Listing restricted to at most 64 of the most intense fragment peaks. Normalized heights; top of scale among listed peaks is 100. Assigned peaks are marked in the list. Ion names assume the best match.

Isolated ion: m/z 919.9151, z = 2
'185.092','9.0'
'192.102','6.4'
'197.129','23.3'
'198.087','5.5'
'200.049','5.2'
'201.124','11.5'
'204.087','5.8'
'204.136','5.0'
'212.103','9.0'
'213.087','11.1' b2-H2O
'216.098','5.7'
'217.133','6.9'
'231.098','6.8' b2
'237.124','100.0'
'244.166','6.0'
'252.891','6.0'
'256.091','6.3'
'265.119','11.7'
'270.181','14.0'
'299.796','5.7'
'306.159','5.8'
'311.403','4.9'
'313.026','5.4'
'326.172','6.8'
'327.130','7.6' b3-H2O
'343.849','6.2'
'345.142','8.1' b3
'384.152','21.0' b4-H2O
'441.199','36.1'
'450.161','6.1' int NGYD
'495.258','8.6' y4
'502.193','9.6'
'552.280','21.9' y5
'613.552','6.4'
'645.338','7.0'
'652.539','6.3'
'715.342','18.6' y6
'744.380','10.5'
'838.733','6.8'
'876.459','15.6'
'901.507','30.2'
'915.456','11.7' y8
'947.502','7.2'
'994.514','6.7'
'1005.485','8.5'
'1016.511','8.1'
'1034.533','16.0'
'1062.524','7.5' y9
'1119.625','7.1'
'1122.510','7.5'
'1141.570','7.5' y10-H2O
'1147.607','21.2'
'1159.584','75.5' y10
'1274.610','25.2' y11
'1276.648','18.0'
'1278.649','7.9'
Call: ETNGYDPFSIYGFSNK
Estimated confidence: 99%
Competing matches: nothing close
Modified residues: none
Theoretical neutral mass: 1837.8159 Da
Matched intensity: 32%
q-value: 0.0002
Source protein: SWI/SNF chromatin-remodeling complex subunit SNF5 (SNF5, P18480)
Position in protein: 356-371
Organism: Saccharomyces cerevisiae

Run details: Species sampled: Saccharomyces cerevisiae. Sample details: material: affinity pull-down eluate. Proteolysis: trypsin. Which instrument? Orbitrap Fusion Lumos. The peak lists were processed by MaxQuant, which moves fragments of known charge to their 1+ m/z.